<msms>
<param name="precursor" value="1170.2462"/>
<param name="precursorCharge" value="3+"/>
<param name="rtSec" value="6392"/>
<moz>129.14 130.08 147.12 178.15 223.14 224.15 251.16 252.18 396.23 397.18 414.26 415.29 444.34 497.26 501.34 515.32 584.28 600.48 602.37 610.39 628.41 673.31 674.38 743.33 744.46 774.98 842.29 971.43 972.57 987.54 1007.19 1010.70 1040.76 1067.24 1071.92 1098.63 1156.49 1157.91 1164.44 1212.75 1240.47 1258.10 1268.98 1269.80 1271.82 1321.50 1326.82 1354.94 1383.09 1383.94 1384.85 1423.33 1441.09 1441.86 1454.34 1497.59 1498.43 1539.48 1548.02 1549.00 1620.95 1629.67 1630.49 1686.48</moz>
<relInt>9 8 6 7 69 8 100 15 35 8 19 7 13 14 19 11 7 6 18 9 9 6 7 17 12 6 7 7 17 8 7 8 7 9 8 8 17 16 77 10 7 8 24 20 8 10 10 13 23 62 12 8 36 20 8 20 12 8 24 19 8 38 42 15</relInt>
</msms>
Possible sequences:
#1 CFYGFQILIEN(+0.98)VHSEMYSLLIDTYIRDPK, 70%
Peak identities:
251.16: b2
1164.44: parent-18^3
223.14: a2
1629.67: y27^2
1441.09: b24^2
396.23: b3-18 or y6^2
1268.98: y21^2
1497.59: b25^2
414.26: b3
972.57: b8 or y16^2
497.26: y4-18
515.32: y4
1212.75: y20^2
129.14: y1-18
628.41: y5
610.39: y5-18
1620.95: y27-18^2
1539.48: y26-18^2
415.29: b3+i
842.29: b7-17
600.48: b5-18
147.12: y1

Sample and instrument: The sample was taken from Homo sapiens. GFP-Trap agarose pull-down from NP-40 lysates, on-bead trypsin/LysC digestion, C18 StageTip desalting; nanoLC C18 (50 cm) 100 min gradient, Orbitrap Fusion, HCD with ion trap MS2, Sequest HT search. Experimental condition: strain: HEK293T; material: cells; extract: GFP-Trap immunoprecipitate, on-bead tryptic digest. enzyme=trypsin. Mass spectrometer Orbitrap Fusion, fragmentation HCD. Fragment masses are of low resolution, good to about 0.5 m/z.